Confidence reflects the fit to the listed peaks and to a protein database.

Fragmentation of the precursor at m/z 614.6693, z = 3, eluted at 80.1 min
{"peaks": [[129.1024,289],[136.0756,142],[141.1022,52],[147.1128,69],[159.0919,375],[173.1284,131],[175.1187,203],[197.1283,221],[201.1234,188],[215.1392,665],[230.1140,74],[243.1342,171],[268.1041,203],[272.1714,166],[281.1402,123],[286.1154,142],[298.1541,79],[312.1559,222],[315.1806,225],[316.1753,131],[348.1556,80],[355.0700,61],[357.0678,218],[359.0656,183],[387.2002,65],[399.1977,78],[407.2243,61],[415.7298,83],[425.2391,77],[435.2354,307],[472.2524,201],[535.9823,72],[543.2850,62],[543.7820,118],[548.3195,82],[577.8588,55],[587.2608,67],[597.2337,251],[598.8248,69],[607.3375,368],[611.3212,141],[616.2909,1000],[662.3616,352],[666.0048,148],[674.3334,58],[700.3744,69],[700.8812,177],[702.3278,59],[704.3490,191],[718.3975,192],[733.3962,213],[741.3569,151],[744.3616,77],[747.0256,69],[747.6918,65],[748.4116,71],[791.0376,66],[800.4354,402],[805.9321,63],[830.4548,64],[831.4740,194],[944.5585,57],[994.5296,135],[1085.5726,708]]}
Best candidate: ELSLWKPTGPANIYPR - 0.99
Precursor mass error: +1.4 ppm | Cleavages seen: 11 of 15 | Source protein: BCL-6 corepressor-like protein 1 (BCORL1, Q5H9F3) | Taxon: Homo sapiens
What each peak is: y1 = 175.1187, y2 = 272.1714, y3 = 435.2354, y4 = 548.3195, y5 = 662.3616, y6 = 733.3962, y7 = 830.4548, y7++ = 415.7298, y10 = 1085.5726, y10++ = 543.2850, y11++ = 607.3375, y12++ = 700.3744, y14++ = 800.4354, b2 = 243.1342, y11-NH3++ = 598.8248, y13-NH3++ = 748.4116, b3-H2O = 312.1559, b4-H2O = 425.2391, b5-H2O = 611.3212, b9-H2O = 994.5296, a2 = 215.1392, int. LS-CO = 173.1284, int. LS = 201.1234, int. WK = 315.1806, int. SLW = 387.2002, Y immonium = 136.0756, W immonium = 159.0919

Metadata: In terms of species, the sample is from Homo sapiens. Recorded for this sample: strain: U2OS; treatment: untreated; time: 0 h; extract: His10-SUMO-2 conjugate purification (denaturing). The peptides come from proteins digested with trypsin. Precursors were fragmented using HCD.